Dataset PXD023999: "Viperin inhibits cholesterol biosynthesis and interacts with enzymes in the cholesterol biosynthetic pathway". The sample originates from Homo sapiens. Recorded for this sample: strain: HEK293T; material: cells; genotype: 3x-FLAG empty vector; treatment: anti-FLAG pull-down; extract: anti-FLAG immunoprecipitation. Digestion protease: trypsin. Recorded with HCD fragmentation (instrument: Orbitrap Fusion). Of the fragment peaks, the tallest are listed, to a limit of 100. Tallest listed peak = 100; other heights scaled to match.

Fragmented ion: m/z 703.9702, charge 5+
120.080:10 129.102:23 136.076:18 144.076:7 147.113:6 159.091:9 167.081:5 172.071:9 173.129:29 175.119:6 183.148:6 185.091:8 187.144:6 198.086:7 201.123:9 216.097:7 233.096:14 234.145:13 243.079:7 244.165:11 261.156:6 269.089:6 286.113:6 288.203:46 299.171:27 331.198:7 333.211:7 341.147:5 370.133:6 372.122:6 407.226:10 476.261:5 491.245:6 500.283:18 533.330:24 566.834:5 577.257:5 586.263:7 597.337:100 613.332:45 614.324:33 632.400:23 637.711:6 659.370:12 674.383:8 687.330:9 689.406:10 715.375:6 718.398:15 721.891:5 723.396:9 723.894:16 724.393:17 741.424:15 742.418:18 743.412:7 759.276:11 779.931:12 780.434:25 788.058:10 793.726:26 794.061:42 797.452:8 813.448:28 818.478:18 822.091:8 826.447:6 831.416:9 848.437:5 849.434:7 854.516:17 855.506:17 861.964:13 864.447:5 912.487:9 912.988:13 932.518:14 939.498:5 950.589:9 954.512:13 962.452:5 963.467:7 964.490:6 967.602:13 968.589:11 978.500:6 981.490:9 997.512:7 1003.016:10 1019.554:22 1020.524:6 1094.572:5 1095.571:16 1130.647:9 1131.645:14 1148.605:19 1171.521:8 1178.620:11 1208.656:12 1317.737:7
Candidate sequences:
1. KTLSGFSSTSVLPHTGYIYHSDIVQSLPPDLR (confidence 90%)
Elemental formula: C159H247N41O49
Calculated monoisotopic mass: 3514.8096 Da
Precursor error: +1.4 ppm
Bonds covered: 12 of 31
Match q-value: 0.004
Organism: Homo sapiens
Neutral mass: 3514.815 Da
Order not fixed by the main ion series: K1-V11, P13-H14, T15-Y19, H20-D22, S26-L27, P29-D30
What each peak is:
597.337: y5
288.203: y2
794.061: b22³⁺ M+1
299.171: y5²⁺
793.726: b22³⁺
780.434: y7-NH3
136.076: imm Y
500.283: y4
1095.571: b11
1208.656: b12
120.080: imm F
831.416: b23³⁺
797.452: y7
978.500: b10-H2O
175.119: y1
1020.524: b19²⁺
721.891: b14²⁺
864.447: b24³⁺